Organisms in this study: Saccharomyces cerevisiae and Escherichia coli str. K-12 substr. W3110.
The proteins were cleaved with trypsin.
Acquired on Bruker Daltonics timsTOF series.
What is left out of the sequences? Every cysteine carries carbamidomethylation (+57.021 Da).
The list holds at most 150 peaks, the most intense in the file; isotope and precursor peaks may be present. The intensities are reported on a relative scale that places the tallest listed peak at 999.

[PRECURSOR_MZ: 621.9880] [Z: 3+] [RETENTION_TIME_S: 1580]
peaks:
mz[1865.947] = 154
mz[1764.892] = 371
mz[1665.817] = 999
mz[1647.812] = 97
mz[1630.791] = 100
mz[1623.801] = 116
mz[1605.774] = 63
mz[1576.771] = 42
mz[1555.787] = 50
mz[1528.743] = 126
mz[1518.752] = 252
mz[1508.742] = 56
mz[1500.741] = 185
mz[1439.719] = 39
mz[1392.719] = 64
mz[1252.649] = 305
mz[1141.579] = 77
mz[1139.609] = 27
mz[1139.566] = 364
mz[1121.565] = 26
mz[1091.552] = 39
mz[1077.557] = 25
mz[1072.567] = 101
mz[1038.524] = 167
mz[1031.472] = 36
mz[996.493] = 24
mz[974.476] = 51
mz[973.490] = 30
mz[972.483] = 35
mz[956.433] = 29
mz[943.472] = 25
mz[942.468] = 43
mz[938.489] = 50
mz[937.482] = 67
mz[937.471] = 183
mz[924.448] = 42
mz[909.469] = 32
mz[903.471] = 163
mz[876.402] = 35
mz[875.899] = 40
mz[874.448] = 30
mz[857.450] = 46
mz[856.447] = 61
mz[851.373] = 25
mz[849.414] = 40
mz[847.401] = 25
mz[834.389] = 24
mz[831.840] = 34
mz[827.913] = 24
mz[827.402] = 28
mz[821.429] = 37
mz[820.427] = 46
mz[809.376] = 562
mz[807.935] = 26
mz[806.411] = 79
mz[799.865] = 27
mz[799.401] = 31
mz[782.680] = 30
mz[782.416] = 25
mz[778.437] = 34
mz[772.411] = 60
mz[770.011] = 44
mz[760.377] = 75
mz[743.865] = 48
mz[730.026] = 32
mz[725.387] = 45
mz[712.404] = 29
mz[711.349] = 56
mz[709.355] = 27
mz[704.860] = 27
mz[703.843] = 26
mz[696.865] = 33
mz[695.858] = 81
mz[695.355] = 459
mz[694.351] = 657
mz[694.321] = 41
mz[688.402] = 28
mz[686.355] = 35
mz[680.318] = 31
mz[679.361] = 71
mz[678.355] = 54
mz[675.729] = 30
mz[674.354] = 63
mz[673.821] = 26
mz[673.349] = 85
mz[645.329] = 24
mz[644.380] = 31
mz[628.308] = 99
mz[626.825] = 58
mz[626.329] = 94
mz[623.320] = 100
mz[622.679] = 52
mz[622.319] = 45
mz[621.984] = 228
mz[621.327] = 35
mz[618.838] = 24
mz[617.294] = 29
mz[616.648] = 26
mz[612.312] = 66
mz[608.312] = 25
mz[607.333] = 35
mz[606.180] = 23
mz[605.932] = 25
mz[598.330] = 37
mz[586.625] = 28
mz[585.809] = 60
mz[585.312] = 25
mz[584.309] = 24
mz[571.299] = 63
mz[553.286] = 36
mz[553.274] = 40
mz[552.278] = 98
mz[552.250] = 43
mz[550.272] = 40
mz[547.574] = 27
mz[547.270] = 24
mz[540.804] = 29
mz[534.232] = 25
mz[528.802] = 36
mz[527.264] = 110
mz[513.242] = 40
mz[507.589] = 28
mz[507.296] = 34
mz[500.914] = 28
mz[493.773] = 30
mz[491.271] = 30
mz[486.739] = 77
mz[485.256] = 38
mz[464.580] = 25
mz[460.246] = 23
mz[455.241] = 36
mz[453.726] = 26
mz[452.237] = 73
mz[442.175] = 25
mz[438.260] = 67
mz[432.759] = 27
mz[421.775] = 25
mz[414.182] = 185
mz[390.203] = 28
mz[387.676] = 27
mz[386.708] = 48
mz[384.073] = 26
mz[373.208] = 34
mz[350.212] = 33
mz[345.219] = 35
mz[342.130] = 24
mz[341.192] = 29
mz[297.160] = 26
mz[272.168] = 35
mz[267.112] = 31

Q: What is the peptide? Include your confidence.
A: VVFEHITTKDAADYVR (confidence 99%)

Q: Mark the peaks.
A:
552.28,y(4)
694.35,y(6) +AA
809.38,y(7) +D
937.47,y(8) +K
1038.52,y(9) +T
1139.57,y(10) +T
1252.65,y(11) +I
1518.75,y(13) +EH
1665.82,y(14) +F
1764.89,y(15) +V
612.31,b(5)
585.81,b(10)^2
1121.57,y(10)-18
686.36,y(12)-18^2
1500.74,y(13)-18
1647.81,y(14)-18
455.24,b(8)-18^2
513.24,VFEH internal
553.29,y(4) 13C
695.36,y(6) 13C